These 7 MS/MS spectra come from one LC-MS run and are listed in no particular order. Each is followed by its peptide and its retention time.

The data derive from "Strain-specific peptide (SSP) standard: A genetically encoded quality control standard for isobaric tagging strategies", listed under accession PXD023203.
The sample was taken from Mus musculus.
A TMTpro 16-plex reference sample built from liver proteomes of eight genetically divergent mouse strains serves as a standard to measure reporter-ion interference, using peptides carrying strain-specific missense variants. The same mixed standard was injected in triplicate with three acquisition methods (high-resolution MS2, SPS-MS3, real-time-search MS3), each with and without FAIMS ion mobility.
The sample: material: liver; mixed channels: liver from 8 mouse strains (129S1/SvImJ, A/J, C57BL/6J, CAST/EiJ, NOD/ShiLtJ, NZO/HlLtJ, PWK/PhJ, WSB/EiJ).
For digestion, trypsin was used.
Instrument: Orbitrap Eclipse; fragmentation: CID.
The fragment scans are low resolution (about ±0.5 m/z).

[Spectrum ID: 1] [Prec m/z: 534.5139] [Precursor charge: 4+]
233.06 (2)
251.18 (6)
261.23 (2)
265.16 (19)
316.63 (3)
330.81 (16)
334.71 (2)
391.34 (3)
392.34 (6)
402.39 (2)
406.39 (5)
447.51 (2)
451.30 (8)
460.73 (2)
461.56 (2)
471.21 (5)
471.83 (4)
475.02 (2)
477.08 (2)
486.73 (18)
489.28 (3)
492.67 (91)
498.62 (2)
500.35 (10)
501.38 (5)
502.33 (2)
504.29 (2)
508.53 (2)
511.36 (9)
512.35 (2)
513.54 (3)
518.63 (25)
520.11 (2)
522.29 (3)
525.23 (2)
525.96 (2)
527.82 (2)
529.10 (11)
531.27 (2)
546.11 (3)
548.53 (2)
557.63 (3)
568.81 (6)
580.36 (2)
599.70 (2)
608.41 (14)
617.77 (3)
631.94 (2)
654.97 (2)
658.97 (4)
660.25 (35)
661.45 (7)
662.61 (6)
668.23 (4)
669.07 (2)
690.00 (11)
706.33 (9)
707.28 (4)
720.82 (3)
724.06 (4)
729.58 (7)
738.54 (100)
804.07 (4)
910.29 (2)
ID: [+304.2071]-SHMPYTDAM[+15.9949]IHEVQR [very strong]
Labelled peaks:
* 738.54 = y12²⁺
* 492.67 = y12³⁺
* 660.25 = b3
* 265.16 = b2²⁺
* 486.73 = y12-H2O³⁺
* 330.81 = b3²⁺
* 608.41 = y10²⁺
* 529.10 = b2
* 690.00 = y11²⁺
* 500.35 = y8²⁺
* 511.36 = b6²⁺
* 661.45 = b3 M+1
* 392.34 = b1
* 568.81 = b7²⁺
* 668.23 = y5
* 804.07 = y13²⁺
* 557.63 = y9²⁺
* 669.07 = y5 M+1
Recorded at 31.5 min

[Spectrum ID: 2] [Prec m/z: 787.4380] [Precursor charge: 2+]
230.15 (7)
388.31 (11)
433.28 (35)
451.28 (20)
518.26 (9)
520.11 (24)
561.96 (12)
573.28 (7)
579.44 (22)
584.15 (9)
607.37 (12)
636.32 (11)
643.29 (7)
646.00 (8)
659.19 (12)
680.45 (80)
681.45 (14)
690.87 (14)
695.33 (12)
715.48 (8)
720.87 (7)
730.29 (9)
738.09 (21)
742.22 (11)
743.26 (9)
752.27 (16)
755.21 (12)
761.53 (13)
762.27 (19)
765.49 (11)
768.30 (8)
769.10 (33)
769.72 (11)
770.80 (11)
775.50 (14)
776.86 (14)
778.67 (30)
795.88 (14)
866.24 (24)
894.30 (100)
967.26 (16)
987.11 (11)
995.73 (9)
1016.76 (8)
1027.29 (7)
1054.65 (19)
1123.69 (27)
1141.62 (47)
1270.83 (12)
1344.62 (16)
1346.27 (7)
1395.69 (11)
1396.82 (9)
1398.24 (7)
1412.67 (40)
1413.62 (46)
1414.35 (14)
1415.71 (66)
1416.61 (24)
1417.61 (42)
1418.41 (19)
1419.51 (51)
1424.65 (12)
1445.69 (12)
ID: [+304.2071]-QSSTADTQK[+304.2071] [very strong]
Labelled peaks:
* 894.30 = b6
* 680.45 = y3
* 1141.62 = y8
* 433.28 = b1
* 778.67 = precursor-H2O²⁺
* 1123.69 = b8 or y8-H2O
* 520.11 = b2
* 579.44 = y2 or a3
* 451.28 = y1
* 1054.65 = y7
* 762.27 = b5-NH3
* 681.45 = y3 M+1
* 761.53 = b5-H2O
* 607.37 = b3
Recorded at 9.0 min

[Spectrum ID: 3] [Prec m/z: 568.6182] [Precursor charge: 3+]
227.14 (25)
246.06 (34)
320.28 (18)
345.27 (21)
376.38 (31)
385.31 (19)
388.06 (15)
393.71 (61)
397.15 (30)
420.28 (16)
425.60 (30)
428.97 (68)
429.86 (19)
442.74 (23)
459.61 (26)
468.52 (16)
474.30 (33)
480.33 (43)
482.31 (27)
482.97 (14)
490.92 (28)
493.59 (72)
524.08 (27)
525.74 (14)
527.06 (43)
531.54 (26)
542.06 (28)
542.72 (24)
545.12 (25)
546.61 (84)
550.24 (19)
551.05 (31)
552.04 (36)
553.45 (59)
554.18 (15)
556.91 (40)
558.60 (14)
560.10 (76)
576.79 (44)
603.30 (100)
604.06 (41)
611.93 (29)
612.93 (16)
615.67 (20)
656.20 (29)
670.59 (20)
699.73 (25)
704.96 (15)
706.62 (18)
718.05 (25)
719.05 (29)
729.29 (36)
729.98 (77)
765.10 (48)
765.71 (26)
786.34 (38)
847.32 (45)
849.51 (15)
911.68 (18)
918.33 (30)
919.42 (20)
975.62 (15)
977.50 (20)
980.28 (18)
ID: [+304.2071]-APSPEAEDEEVAR [very strong]
Labelled peaks:
* 603.30 = y5
* 729.98 = b11²⁺
* 493.59 = b7²⁺
* 428.97 = b6²⁺
* 847.32 = y7
* 786.34 = b5
* 246.06 = y2
* 474.30 = y4
* 551.05 = b8²⁺
* 918.33 = y8
* 524.08 = y9²⁺
* 459.61 = y8²⁺
* 345.27 = y3
* 919.42 = y8 M+1
* 420.28 = b6-H2O²⁺
Recorded at 22.7 min

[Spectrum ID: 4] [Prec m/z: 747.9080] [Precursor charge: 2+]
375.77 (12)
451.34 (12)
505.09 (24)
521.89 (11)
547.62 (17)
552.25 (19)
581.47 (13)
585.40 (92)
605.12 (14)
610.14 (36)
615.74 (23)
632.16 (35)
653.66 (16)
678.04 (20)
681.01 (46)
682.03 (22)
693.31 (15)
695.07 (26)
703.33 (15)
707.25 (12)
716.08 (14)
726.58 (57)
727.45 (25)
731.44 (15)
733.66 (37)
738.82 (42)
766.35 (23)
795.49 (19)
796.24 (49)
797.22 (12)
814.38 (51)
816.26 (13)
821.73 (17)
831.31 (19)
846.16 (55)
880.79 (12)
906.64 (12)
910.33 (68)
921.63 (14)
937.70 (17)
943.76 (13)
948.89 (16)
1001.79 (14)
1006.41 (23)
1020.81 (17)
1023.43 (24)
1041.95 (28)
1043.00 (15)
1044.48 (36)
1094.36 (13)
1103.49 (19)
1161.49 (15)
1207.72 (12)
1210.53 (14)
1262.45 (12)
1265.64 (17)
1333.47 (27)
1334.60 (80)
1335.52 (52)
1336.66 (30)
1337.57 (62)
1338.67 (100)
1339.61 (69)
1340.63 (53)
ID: [+304.2071]-SSSDNDIALLR [very strong]
Labelled peaks:
* 585.40 = y5
* 910.33 = b6
* 814.38 = y7
* 738.82 = precursor-H2O²⁺
* 1023.43 = b7
* 1006.41 = b7-NH3
* 1103.49 = y10
* 552.25 = y10²⁺
* 1094.36 = b8
* 451.34 = a2
Recorded at 56.7 min

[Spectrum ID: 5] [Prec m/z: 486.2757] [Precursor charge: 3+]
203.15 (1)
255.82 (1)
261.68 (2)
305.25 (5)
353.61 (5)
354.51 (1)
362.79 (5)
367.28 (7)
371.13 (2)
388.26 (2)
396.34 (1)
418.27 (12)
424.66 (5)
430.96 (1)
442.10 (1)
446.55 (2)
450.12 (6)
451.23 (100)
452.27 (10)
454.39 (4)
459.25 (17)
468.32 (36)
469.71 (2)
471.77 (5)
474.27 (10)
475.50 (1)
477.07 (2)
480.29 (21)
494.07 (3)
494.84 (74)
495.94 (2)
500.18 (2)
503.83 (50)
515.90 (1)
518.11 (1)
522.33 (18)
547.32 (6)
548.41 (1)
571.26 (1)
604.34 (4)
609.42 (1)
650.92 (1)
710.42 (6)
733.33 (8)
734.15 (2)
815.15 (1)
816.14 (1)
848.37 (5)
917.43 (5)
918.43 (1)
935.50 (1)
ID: [+304.2071]-IEGEDSAK[+304.2071] [very strong]
Labelled peaks:
* 451.23 = y1
* 494.84 = b7-H2O²⁺
* 503.83 = b7²⁺
* 468.32 = b6²⁺
* 480.29 = precursor-H2O³⁺
* 522.33 = y2
* 459.25 = b6-H2O²⁺
* 418.27 = b1
* 452.27 = y1 M+1
* 733.33 = b4
* 367.28 = b4²⁺
* 547.32 = b2
* 305.25 = y3²⁺
* 917.43 = b6-H2O
* 424.66 = b5²⁺
* 362.79 = y4²⁺
* 848.37 = b5
* 604.34 = b3
* 261.68 = y2²⁺
* 734.15 = b4 M+1
* 918.43 = b6-H2O M+1
* 548.41 = b2 M+1
Recorded at 26.2 min

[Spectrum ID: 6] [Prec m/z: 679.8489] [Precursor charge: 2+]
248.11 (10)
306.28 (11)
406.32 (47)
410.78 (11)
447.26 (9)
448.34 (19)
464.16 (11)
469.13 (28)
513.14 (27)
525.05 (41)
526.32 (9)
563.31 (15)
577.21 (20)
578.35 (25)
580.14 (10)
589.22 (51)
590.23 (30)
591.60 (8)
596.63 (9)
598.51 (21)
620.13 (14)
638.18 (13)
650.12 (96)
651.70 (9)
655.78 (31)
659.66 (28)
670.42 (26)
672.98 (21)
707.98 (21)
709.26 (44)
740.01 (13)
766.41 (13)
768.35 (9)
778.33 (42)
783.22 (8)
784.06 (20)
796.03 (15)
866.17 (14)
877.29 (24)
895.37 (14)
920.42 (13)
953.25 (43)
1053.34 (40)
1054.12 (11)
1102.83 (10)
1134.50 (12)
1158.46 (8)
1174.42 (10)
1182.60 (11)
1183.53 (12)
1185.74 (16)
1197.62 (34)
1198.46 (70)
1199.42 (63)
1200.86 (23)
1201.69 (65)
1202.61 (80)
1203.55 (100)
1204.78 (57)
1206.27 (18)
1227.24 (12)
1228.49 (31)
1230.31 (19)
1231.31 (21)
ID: [+304.2071]-TSSESVGTMR [very strong]
Labelled peaks:
* 650.12 = y6
* 709.26 = b4
* 953.25 = y9
* 1053.34 = b8
* 877.29 = b6-H2O
* 866.17 = y8
* 895.37 = b6
* 464.16 = y4
* 580.14 = b3
Recorded at 12.2 min

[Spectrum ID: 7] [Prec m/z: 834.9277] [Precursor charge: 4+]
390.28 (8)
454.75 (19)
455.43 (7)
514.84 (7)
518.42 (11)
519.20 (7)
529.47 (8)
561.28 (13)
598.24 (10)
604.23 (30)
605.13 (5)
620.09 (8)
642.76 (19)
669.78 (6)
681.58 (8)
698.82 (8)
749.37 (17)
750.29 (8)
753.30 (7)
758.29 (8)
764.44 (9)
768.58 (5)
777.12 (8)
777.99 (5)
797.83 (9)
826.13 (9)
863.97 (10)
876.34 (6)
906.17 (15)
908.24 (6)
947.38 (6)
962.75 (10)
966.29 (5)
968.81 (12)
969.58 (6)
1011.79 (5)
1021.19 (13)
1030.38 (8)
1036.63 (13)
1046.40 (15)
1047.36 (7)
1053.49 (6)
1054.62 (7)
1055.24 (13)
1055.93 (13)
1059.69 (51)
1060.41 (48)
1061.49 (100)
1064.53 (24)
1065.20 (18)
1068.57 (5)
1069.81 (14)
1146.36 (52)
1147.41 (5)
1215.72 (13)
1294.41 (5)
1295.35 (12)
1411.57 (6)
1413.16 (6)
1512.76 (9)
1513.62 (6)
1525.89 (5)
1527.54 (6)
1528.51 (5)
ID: [+304.2071]-EGEEPTVYSDDEEPK[+304.2071]DETARK[+304.2071] [very strong]
Labelled peaks:
* 1146.36 = y14²⁺
* 604.23 = y10³⁺
* 1064.53 = y13²⁺
* 642.76 = y11³⁺
* 454.75 = y5²⁺
* 749.37 = b4
* 1046.40 = b7
* 906.17 = y10²⁺
* 1021.19 = y12²⁺
* 968.81 = y20³⁺
* 797.83 = y15³⁺
* 777.12 = y8²⁺
* 750.29 = b4 M+1
* 390.28 = y4²⁺
* 1047.36 = b7 M+1
* 1411.57 = b10
* 947.38 = b6
Recorded at 43.1 min